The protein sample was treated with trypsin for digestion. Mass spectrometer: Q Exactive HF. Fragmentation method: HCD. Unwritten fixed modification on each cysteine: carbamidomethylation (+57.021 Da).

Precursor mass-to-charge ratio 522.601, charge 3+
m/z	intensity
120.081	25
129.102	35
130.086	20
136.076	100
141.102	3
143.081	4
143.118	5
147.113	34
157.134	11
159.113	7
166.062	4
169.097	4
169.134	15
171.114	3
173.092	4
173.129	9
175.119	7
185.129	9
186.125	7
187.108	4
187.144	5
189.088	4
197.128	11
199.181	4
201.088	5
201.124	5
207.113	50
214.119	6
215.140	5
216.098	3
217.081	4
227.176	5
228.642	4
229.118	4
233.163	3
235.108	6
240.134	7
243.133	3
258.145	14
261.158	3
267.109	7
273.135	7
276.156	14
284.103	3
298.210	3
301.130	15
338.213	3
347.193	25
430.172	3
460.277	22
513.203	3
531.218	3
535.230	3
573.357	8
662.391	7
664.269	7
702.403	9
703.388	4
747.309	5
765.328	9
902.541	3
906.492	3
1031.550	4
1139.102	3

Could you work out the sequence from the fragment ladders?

The precursor is at m/z 522.601, its charge is 3+, and its neutral mass is 1564.781 Da.

y-ion series, C-terminus onward, starting at 19.018 (water plus a proton):
y1 147.113: +128.095 = K
y2 276.156: +129.043 = E
y3 347.193: +71.037 = A
y4 460.277: +113.084 = L/I
y5 573.357: +113.080 = L/I
y6 702.403: +129.046 = E
y 1031.550: +329.147 = a stretch that the mass alone does not identify
The gap from the last y ion to the whole peptide (MH+) is 534.24, which corresponds to a stretch that the mass alone does not identify

From a start of one proton (1.007), the b ions read from the N-terminal end:
b2 235.108: +234.101 = maybe A + Y, or F + S, or H + P; order not shown
b4 535.230: +300.122 = maybe H + Y, or N + W; order not shown
b5 664.269: +129.039 = E
b6 765.328: +101.059 = T

Across the two ladders, b 765.328 to the complement of y 702.403: 99.06 = V

These steps get as far as <gap 234.101><gap 300.122>ETVELLAEK, leaving the gaps open. L is written for L/I.

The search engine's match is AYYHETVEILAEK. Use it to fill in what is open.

The gap of 234.101 is AY, calculated 234.100.
The gap of 300.122 is YH, calculated 300.122.
Peptide mass: 1564.777 Da (calculated).

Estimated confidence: high, 99%
Ions assigned: 129.102 is y(1)-H2O, 130.086 is y(1)-NH3, 136.076 is imm Y, 147.113 is y(1), 157.134 is internal-LA-CO, 173.092 is internal-AE-CO, 173.129 is internal-TV-CO, 185.129 is internal-LA, 199.181 is internal-IL-CO, 201.088 is internal-AE, 201.124 is internal-TV, 207.113 is a(2), 215.140 is internal-EI-CO, 227.176 is internal-IL, 229.118 is internal-VE, 235.108 is b(2), 243.133 is internal-EI, 258.145 is y(2)-H2O, 267.109 is internal-HE, 273.135 is internal-YH-CO, 276.156 is y(2), 298.210 is internal-ILA, 301.130 is internal-YH, 347.193 is y(3), 430.172 is internal-YHE, 460.277 is y(4), 531.218 is internal-YHET, 535.230 is b(4), 573.357 is y(5), 664.269 is b(5), 702.403 is y(6), 747.309 is b(6)-H2O, 765.328 is b(6), 1031.550 is y(9)